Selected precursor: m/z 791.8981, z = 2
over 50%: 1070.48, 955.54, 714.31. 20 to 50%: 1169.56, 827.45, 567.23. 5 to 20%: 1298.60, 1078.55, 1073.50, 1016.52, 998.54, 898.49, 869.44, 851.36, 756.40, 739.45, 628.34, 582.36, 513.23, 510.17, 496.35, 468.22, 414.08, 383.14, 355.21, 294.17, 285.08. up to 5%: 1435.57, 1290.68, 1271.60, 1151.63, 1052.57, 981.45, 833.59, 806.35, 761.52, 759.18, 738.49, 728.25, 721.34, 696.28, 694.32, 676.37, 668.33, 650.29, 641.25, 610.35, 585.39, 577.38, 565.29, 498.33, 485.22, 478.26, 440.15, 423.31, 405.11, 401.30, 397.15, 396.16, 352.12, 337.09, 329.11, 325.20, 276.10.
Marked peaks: 294.17: y2 +FK, 423.31: y3 +E, 510.17: y4 +S, 567.23: y5 +G, 714.31: y6 +F, 827.45: y7 +I, 898.49: y8 +A, 955.54: y9 +G, 478.26: y9++, 1070.48: y10 +D, 1169.56: y11 +V, 585.39: y11++, 1298.60: y12 +E, 285.08: b3 +LGN, 414.08: b4 +E, 513.23: b5 +V, 628.34: b6 +D, 756.40: b8 +GA, 869.44: b9 +I, 1016.52: b10 +F, 1073.50: b11 +G, 276.10: y2-H2O, 696.28: y6-H2O, 1052.57: y10-H2O, 1151.63: y11-H2O, 396.16: b4-H2O, 496.35: b5-NH3, 610.35: b6-H2O, 668.33: b7-NH3, 739.45: b8-NH3, 851.36: b9-H2O, 998.54: b10-H2O, 1271.60: b13-H2O, 485.22: a5
Possible peptides:
#1 LGNEVDGAIFGSEFK (very high, 99%)
Formula: C71H107N17O24; Monoisotopic mass: 1581.7675 Da; Precursor error: +8.9 ppm; Matched intensity: 80%; Bonds covered: 11 of 14; Measured neutral mass: 1581.782 Da; Stretches of unproven order: L1-N3, F14-K15

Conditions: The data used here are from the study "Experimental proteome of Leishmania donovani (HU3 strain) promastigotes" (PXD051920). Sample source (organism): Leishmania donovani. Recorded for this sample: strain: HU3; material: promastigote cells; time: mid-logarithmic growth phase; medium: RPMI with 10% fetal bovine serum and hemin. Protease used: trypsin. The spectra were recorded on LTQ Orbitrap Velos. Fragment m/z values are accurate only to about 0.5.